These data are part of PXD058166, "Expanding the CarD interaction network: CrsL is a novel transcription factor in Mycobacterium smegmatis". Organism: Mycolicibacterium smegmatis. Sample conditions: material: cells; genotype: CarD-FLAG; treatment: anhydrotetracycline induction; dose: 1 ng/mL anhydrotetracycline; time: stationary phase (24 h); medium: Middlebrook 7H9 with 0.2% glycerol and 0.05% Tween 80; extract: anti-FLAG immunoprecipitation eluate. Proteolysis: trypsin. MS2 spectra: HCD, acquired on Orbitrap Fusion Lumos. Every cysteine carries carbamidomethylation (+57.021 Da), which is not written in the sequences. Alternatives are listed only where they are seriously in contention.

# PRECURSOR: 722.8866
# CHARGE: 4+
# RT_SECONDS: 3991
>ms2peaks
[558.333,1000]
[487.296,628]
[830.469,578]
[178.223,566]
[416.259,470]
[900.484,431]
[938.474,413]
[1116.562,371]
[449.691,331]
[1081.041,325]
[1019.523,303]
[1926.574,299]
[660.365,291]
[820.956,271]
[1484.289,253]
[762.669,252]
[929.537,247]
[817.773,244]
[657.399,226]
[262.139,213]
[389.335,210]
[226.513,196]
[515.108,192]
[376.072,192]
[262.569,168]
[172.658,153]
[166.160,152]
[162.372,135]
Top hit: GGDLGGLHAGALASAADVDKVIDGAVAAVAAR (prob. 90%)
Modified residues: none | Elemental formula: C123H206N38O42 | Theoretical neutral mass: 2887.5152 Da | Explained intensity: 49% | Backbone bonds with an ion: 9 of 31 | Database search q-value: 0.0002 | Taxon: Mycolicibacterium smegmatis | Measured neutral mass: 2887.517 Da | Order not fixed by the main ion series: G1-L12, A13-A15, A16-V21, D23-G24, V29-R32
Identified fragments:
| m/z | ion |
|---|---|
| 416.259 | y4 |
| 487.296 | y5 |
| 558.333 | y6 |
| 657.399 | y7 |
| 820.956 | y17++ |
| 900.484 | y10 |
| 938.474 | b21++ |
| 1019.523 | b12 |
| 1081.041 | b24++ |
| 1116.562 | b25++ |